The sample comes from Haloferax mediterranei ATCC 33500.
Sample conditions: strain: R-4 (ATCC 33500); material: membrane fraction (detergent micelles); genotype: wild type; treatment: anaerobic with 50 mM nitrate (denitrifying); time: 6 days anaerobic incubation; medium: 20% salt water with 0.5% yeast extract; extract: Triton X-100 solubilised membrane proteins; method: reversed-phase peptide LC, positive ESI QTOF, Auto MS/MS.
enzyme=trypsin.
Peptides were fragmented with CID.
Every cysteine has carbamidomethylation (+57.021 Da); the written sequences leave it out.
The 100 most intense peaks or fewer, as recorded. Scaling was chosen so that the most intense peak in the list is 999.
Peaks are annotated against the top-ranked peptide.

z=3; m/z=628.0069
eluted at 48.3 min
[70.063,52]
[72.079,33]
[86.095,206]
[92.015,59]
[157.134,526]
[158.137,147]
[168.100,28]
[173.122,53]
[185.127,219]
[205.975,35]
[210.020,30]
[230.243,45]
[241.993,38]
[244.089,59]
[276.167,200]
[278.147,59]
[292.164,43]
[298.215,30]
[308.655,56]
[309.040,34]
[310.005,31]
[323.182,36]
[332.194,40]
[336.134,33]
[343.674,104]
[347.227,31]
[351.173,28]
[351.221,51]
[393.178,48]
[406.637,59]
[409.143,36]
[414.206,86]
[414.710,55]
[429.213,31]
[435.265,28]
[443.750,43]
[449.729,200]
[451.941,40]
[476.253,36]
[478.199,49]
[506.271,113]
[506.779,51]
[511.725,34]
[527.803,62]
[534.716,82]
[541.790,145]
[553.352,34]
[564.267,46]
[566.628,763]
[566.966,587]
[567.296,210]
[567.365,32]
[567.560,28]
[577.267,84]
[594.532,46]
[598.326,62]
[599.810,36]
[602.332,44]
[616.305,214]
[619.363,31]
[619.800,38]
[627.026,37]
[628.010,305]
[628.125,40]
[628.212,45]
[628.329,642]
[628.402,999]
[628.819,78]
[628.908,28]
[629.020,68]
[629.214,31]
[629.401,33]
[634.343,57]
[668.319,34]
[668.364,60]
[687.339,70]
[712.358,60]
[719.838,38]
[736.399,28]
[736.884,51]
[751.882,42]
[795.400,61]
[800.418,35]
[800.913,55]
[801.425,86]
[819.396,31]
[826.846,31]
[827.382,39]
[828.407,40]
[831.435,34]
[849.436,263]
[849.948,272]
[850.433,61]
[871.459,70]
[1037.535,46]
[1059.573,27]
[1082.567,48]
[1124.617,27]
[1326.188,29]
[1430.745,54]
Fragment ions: 70.063 [Imm-P], 72.079 [Imm-V], 86.095 [Imm-L/I], 157.134 [a2], 158.137 [a2 iso1], 185.127 [b2], 276.167 [y2], 308.655 [y5(2+)], 351.173 [internal-HNV], 449.729 [b8(2+)], 478.199 [internal-PEHN], 506.271 [b9(2+)], 541.790 [b10(2+)], 566.628 [y15(3+)], 566.966 [y15(3+) iso1], 567.296 [y15(3+) iso2], 577.267 [internal-PEHNV], 598.326 [b11(2+)], 602.332 [y11-NH3(2+)], 616.305 [y5], 687.339 [y6], 736.399 [y13(2+)], 795.400 [b15-NH3(2+)], 800.418 [y7], 800.913 [y14(2+)], 849.436 [y15(2+)], 871.459 [y8], 1082.567 [b10]
Candidates: {"AIPEHNVHLALAPQDTR": "99%"}
Chemical formula: C82H132N26O25 | Protein's organism: Haloferax mediterranei | Cleavage: one end was not made by the enzyme | Order not fixed by the main ion series: A1-I2, H5-H8, P13-D15, T16-R17